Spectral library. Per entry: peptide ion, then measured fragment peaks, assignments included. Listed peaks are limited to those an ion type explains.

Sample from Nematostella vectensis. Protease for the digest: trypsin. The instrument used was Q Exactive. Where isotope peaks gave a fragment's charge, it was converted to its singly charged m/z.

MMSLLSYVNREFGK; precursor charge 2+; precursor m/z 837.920
204.134 307 y2
235.093 377 a2
263.088 504 b2
332.108 631 b3-H2O
350.118 723 b3
351.202 413 y3
445.191 653 b4-H2O
463.202 292 b4
750.389 243 y6
849.454 298 y7
1012.519 999 y8
1082.534 458 y9-NH3
Probability correct: 99%

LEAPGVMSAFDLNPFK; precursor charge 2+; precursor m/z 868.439
243.134 140 b2
254.150 99 PGV internal
314.171 45 b3
325.188 24 LNP internal
385.189 53 PGVM internal
391.234 121 y3
472.220 15 PGVMS internal
505.276 36 y4
567.315 43 b6
618.358 76 y5
698.352 21 b7
733.391 39 y6
880.456 125 y7
1038.523 250 y9
1169.566 373 y10
1268.626 37 y11
1325.655 93 y12
1422.707 999 y13
1493.742 270 y14
Probability correct: 99%

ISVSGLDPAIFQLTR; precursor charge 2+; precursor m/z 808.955
258.145 39 SGL internal
274.140 17 SVS internal
276.166 26 y2
282.181 92 b3-H2O
300.192 16 b3
369.213 28 b4-H2O
373.171 96 SGLD internal
387.224 35 b4
389.250 24 y3
416.249 21 a5
426.234 109 b5-H2O
444.245 41 b5
517.310 38 y4
529.334 22 a6
539.319 32 b6-H2O
557.325 16 b6
654.345 34 b7-H2O
664.378 168 y5
672.356 97 b7
777.463 49 y6
840.446 16 b9
848.499 17 y7
945.550 999 y8
953.524 16 b10
1060.578 461 y9
1173.661 90 y10
1230.681 228 y11
1317.715 368 y12
1416.779 55 y13
Probability correct: 99%